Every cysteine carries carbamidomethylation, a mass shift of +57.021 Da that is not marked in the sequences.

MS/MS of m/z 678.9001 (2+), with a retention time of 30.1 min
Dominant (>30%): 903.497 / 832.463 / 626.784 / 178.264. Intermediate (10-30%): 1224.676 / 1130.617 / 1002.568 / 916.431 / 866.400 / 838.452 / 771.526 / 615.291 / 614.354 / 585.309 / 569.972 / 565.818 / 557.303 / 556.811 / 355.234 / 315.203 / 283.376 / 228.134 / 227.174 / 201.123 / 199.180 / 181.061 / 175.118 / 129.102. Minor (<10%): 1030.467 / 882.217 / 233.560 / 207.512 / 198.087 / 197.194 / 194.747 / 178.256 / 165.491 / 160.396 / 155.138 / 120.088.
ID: LIQVAAGSSNLKR (90%)
Modifications: none
Molecular formula: C58H105N19O18
Precursor mass error: -2.1 ppm
Backbone bonds with an ion: 5 of 12
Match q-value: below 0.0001
Protein: aldehyde dehydrogenase (NAD(+)) (ALDH2, A0A096N8X2)
Order not fixed by the main ion series: A6-K12
Marked peaks: 175.118 y1, 199.180 a2, 227.174 b2, 355.234 b3, 556.811 y11-18(2+), 557.303 y11-17(2+), 565.818 y11(2+), 832.463 y8, 903.497 y9, 1002.568 y10, 1130.617 y11

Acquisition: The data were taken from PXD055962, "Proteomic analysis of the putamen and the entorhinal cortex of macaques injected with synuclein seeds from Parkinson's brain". Experimental condition: organism: Papio (baboon). Digestion protease: trypsin. Acquisition: HCD on Orbitrap Fusion Lumos.